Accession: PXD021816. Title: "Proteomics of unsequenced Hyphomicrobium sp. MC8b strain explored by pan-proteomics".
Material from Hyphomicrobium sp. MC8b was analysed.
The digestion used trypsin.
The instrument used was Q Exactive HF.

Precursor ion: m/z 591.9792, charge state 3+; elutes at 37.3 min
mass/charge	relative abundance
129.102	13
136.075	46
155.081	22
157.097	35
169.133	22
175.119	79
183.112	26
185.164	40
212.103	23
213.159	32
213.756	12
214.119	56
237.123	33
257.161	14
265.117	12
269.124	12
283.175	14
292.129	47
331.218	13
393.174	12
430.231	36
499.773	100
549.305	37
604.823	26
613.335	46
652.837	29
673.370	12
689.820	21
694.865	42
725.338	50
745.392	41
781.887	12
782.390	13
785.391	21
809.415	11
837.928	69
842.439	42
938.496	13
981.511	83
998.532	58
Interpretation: VGGATYQVPVEVRNER - confident
Mods: none
Share of listed intensity explained: 66%
Backbone bonds with an ion: 10 of 15
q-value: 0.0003
Residues whose order the peaks leave open: P9-E11, V12-E15
Annotation:
175.12 y1
673.37 y5
998.53 y8
499.77 y8^2
549.31 y9^2
613.34 y10^2
694.87 y11^2
745.39 y12^2
809.42 y14^2
837.93 y15^2
157.10 b2
214.12 b3
785.39 y6-17
981.51 y8-17
604.82 y10-17^2
129.10 a2
237.12 int TY-28
265.12 int TY
292.13 int YQ
393.17 int TYQ
136.08 Imm-Y